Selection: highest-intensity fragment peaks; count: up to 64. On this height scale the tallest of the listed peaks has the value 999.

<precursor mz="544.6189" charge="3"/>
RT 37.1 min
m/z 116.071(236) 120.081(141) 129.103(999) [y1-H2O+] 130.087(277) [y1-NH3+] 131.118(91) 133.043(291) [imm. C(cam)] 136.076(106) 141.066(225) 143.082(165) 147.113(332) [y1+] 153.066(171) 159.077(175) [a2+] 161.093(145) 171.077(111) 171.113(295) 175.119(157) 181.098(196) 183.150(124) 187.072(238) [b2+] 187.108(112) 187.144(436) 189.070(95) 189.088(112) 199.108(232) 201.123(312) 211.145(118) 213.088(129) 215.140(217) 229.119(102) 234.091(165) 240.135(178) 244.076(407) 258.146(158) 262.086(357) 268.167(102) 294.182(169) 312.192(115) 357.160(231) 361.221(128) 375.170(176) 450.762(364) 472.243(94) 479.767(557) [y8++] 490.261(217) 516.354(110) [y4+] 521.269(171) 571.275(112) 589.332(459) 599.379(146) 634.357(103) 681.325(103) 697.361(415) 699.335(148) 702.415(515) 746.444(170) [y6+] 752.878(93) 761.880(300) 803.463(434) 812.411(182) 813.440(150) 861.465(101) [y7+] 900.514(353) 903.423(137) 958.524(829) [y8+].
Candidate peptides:
1. ADIC(cam)TLPDTEKQIK (0.90)
Mods: carbamidomethylation on C4; Calculated monoisotopic mass: 1630.8236 Da; Precursor mass error: +6.9 ppm; Explained intensity: 28%; Backbone bonds with an ion: 6 of 13; Source protein: Albumin (ALB, P02769); Species: Bos taurus; Precursor neutral mass: 1630.835 Da; Cleavage: one end was not made by the enzyme; Order not shown by the fragments: A1-D2, I3-L6, T9-E10, K11-I13

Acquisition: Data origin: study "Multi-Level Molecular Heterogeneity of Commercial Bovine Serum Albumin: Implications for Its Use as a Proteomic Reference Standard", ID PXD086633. The sample under study is from Bos taurus. Experimental condition: material: commercial serum albumin preparation; commercial source: VWR; extract: reduced, carbamidomethylated, trypsin digest. Cleavage enzyme: trypsin. Recorded with HCD fragmentation (instrument: Q Exactive).